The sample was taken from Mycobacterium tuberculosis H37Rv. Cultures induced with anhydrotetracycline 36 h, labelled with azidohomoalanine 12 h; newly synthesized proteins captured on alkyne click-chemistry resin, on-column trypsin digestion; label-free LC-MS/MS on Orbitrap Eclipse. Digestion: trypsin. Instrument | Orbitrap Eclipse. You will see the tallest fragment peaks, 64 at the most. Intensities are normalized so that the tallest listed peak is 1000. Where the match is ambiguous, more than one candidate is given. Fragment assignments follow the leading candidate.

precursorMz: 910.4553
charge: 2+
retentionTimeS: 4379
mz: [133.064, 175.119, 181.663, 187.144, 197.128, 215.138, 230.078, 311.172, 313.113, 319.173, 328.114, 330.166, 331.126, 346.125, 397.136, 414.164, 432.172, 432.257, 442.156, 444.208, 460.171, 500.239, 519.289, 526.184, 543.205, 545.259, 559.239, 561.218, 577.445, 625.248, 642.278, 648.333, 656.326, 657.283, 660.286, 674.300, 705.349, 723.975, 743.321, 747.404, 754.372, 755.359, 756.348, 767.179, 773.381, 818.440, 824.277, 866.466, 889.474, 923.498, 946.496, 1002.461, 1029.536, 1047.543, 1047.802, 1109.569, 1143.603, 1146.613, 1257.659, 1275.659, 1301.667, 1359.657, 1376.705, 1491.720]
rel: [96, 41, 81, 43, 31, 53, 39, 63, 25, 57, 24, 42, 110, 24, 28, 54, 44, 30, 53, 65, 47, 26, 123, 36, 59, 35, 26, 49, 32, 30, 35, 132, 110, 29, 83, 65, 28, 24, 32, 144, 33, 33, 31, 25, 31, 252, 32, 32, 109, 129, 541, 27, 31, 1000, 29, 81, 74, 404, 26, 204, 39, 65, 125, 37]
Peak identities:
175.12 → y1 +R
319.17 → y3 +SG
432.26 → y4 +L
519.29 → y5 +S
648.33 → y6 +E
747.40 → y7 +V
818.44 → y8 +A
889.47 → y9 +A
946.50 → y10 +G
1047.54 → y11 +T
1146.61 → y12 +V
1275.66 → y13 +E
1376.71 → y14 +T
1491.72 → y15 +D
215.14 → b2 +IT
444.21 → b4 +ND
545.26 → b5 +T
674.30 → b6 +E
1029.54 → y11-H2O
197.13 → b2-H2O
311.17 → b3-H2O
755.36 → b7-H2O
756.35 → b7-NH3
187.14 → a2
230.08 → int ND
313.11 → int TND-H2O
328.11 → int DTE-H2O
330.17 → int TEV
331.13 → int TND
346.13 → int DTE
432.17 → int TNDT
460.17 → int NDTE
ID: ITNDTEVTGAAVESLSGR
Conf.: firm, 99%
Modified residues: none
Molecular formula: C74H126N22O31
Precursor error: +0.1 ppm
Matched intensity: 72%
Bond coverage: 15 of 17
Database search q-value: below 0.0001
Protein match: Probable conserved Mce associated membrane protein (Rv0178, O07422)
Residues: 171-188
Species: Mycobacterium tuberculosis
Measured neutral mass: 1818.896 Da
Stretches of unproven order: I1-T2, S16-G17